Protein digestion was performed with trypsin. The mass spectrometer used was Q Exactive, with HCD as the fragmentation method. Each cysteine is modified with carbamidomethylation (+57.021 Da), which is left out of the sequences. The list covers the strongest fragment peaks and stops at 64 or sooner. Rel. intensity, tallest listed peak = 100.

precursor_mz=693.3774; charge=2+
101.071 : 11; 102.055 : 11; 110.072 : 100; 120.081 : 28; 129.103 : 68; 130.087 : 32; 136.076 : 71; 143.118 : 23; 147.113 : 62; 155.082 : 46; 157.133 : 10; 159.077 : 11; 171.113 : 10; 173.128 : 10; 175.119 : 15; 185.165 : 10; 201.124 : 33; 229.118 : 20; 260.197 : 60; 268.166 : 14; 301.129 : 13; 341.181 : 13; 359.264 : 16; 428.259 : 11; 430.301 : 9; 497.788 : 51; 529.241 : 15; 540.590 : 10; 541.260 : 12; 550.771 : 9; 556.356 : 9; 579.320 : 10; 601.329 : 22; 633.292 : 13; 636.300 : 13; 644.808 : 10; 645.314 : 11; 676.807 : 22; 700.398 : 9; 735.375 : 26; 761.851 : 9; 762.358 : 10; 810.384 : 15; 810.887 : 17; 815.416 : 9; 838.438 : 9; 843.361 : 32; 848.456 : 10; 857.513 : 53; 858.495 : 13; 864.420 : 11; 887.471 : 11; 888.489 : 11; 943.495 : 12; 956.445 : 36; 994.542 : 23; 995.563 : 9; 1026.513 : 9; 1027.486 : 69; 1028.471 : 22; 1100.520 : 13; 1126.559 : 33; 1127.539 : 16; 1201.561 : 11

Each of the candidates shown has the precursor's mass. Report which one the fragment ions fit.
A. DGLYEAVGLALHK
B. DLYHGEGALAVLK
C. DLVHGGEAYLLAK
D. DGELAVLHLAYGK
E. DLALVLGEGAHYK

Candidate B: DLYHGEGALAVLK.

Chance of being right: 0.99
Labelled peaks: y(1) (147.113); y(2) (260.197); y(3) (359.264); y(4) (430.301); y(9) (857.513); y(10)++ (497.788); y(11)++ (579.320); b(2) (229.118); b(4) (529.241); b(8) (843.361); b(9) (956.445); b(10) (1027.486); b(11) (1126.559); y(1)-H2O (129.103); y(1)-NH3 (130.087); a(2) (201.124); internal AV-CO (143.118); internal AV (171.113); internal YH (301.129); Imm-E (102.055); Imm-H (110.072); Imm-Y (136.076)